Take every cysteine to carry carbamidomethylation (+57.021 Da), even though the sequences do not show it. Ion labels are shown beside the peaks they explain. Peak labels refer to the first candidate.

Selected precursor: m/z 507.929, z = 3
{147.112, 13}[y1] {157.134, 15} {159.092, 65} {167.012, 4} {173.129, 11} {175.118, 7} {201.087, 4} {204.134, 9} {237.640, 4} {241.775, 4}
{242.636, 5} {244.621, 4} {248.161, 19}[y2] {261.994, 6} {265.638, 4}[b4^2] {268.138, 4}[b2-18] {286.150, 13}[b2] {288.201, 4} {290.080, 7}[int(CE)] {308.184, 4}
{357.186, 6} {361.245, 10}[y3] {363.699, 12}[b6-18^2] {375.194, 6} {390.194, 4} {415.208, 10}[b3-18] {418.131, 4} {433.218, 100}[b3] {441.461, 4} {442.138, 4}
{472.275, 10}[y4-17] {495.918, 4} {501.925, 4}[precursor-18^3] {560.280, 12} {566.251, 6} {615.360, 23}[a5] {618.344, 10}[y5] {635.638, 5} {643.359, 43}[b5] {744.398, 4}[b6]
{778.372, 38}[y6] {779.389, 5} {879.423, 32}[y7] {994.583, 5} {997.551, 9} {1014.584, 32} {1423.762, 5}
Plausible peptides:
  ERFPLTCEQLTK | confident, 99%
Modified residues: only the fixed ones; Chemical formula: C66H108N18O21S; Intensity explained: 58%; Bonds covered: 9 of 11; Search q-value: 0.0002; Source protein: CCR4-NOT transcription complex subunit let-711 (let-711, Q20937); Location: 2011-2022; Order not shown by the fragments: E1-R2, E8-Q9

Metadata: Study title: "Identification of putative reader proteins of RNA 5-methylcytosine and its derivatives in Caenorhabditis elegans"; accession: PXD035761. The sample analysed here came from Caenorhabditis elegans. The proteins underwent trypsin digestion. Measurements were performed with Q Exactive as the instrument. Fragment m/z values are singly charged equivalents where a charge could be assigned, and as recorded otherwise.